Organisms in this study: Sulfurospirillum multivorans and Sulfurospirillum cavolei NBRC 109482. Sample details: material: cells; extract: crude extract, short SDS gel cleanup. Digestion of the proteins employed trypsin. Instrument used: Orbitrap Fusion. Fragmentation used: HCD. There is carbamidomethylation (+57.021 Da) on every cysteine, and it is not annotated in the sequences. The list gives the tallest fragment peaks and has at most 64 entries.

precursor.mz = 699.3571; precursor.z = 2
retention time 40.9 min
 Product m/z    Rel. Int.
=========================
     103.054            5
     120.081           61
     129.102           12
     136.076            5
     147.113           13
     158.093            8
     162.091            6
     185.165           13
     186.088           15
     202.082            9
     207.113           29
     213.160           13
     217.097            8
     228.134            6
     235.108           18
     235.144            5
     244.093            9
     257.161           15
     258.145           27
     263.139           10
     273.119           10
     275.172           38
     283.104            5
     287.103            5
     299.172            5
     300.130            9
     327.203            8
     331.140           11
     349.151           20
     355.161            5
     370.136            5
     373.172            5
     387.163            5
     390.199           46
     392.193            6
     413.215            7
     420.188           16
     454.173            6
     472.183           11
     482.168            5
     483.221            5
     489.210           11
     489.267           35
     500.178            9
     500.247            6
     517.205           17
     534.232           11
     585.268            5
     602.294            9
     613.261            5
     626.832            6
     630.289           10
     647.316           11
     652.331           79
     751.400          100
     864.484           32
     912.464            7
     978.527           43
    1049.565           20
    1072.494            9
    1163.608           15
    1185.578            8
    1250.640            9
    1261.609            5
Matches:
* FSNANIVYVDQK	0.99
Modified residues: none
Formula: C63H96N16O20
Theoretical neutral mass: 1396.6987 Da
Precursor mass error: +0.7 ppm
Backbone bonds with an ion: 11 of 11
Protein match: AsmA domain-containing protein (SMUL_2441, A0AA86AMX2)
Residues: 161-172
Species: Sulfurospirillum multivorans
Order not shown by the fragments: none
Peak labels:
F immonium: 120.081
y(1)-H2O: 129.102
Y immonium: 136.076
y(1): 147.113
internal NA-CO: 158.093
internal IV-CO: 185.165
internal NA: 186.088
internal SN: 202.082
a(2): 207.113
internal IV: 213.160
b(2)-H2O: 217.097
internal NI: 228.134
b(2): 235.108
internal VY-CO: 235.144
internal DQ: 244.093
y(2)-H2O: 257.161
y(2)-NH3: 258.145
internal VY: 263.139
internal SNA: 273.119
y(2): 275.172
internal ANI: 299.172
internal NAN: 300.130
internal NIV: 327.203
b(3)-H2O: 331.140
b(3): 349.151
y(3)-NH3: 373.172
internal SNAN: 387.163
y(3): 390.199
a(4): 392.193
internal NANI: 413.215
b(4): 420.188
y(4): 489.267
b(5)-NH3: 517.205
b(5): 534.232
b(6)-NH3: 630.289
b(6): 647.316
y(5): 652.331
y(6): 751.400
y(7): 864.484
y(8): 978.527
y(9): 1049.565
y(10): 1163.608
y(11): 1250.640